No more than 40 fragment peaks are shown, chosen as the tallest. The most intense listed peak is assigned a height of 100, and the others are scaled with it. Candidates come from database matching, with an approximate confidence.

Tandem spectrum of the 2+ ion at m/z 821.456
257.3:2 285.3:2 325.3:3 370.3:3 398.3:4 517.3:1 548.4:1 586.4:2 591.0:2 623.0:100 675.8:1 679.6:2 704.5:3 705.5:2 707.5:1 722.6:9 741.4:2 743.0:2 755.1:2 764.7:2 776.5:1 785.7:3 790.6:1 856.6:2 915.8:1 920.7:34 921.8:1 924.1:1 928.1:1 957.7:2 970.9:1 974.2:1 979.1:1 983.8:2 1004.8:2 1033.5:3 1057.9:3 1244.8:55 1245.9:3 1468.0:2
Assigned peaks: 920.7 [y7] | 1244.8 [y10] | 623.0 [y10^2+] | 679.6 [y11^2+] | 285.3 [b2] | 398.3 [b3] | 722.6 [b6] | 1468.0 [b12] | 704.5 [b6-H2O] | 257.3 [a2] | 370.3 [a3] | 921.8 [y7 M+1] | 1245.9 [y10 M+1]
Suggested sequence: [+42.0106]-ELIPNIPFQM[+15.9949]LLR, likely

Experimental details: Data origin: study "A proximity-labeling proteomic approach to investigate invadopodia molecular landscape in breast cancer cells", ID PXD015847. Organism: Homo sapiens. BioID proximity biotinylation was used to map the in-cell neighbours of the invadopodia protein Tks5 in MDA-MB-231 breast cancer cells seeded on gelatin. Biotinylated proteins captured from cells expressing full-length Tks5-BirA*, PX-domain-deleted Tks5-BirA* (short form, not localized to invadopodia) or BirA* alone were compared by label-free quantification, with biological duplicates each injected three times. Sample conditions: strain: MDA-MB-231; material: cells; extract: avidin pulldown of biotinylated proteins. Digestion enzyme: trypsin. Instrument = LTQ Orbitrap Velos. MS2 resolution: low (0.5 m/z tolerance).